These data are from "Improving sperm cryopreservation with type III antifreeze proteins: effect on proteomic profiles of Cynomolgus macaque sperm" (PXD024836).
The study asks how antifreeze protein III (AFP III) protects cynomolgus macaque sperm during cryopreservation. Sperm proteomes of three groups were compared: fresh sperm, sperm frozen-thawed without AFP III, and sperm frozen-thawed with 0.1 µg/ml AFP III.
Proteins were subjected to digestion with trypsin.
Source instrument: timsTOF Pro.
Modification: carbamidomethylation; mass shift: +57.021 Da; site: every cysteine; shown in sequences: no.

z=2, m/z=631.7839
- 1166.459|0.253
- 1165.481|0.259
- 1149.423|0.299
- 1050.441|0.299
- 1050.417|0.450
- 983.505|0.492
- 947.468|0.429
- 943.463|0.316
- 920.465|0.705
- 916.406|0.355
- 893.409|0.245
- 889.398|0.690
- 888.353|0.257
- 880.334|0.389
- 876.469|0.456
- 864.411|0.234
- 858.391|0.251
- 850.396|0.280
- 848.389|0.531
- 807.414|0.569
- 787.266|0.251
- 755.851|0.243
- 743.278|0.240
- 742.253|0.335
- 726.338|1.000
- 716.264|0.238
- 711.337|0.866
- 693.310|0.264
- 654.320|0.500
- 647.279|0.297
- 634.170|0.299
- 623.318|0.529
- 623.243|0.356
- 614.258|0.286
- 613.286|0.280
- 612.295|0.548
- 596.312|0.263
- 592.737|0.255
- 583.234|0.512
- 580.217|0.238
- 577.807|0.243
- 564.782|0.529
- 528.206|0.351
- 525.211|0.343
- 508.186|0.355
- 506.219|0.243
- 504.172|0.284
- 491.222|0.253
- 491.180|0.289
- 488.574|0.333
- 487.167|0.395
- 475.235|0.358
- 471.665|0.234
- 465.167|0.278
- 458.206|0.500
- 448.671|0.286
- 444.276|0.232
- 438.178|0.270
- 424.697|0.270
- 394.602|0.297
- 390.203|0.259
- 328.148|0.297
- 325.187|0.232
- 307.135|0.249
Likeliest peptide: GEEVHGTSGSFR
Certainty: 80%
Precursor neutral mass: 1261.553 Da
Fragment assignments: 654.320 = y(6), 711.337 = y(7), 848.389 = y(8), 424.697 = y(8)++, 947.468 = y(9)